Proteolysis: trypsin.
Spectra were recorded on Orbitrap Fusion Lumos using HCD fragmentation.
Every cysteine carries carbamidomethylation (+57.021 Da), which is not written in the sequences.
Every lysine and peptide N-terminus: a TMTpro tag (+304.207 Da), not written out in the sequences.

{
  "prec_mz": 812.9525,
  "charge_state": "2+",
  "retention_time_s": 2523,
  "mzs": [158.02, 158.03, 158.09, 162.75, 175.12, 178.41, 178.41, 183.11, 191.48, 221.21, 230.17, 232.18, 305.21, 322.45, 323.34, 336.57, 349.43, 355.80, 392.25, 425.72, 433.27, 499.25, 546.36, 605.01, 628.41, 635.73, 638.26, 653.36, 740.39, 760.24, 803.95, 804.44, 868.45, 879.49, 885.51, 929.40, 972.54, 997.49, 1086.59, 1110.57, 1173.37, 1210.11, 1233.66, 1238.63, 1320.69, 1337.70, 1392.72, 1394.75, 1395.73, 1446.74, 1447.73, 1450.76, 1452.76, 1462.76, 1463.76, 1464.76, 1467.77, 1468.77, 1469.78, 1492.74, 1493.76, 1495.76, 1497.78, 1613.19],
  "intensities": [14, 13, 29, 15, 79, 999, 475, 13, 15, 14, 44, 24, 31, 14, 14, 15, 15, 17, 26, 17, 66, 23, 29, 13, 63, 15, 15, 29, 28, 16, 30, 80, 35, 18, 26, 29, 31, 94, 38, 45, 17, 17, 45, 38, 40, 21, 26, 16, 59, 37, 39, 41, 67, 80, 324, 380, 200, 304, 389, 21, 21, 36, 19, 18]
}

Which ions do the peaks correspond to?
158.09 = y1-NH3, 175.12 = y1, 305.21 = whole tag, 392.25 = b1, 628.41 = y5, 653.36 = b3, 740.39 = b4, 803.95 = p-H2O++, 804.44 = p-NH3++, 868.45 = b5, 885.51 = y7, 972.54 = y8, 997.49 = b6, 1086.59 = y9, 1110.57 = b7, 1233.66 = y10, 1238.63 = b8, 1337.70 = b9

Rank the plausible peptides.
  SFNSQEIQVLR - 99%

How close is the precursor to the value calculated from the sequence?
The calculated m/z comes out at 812.9525, for an error of 0.0 ppm.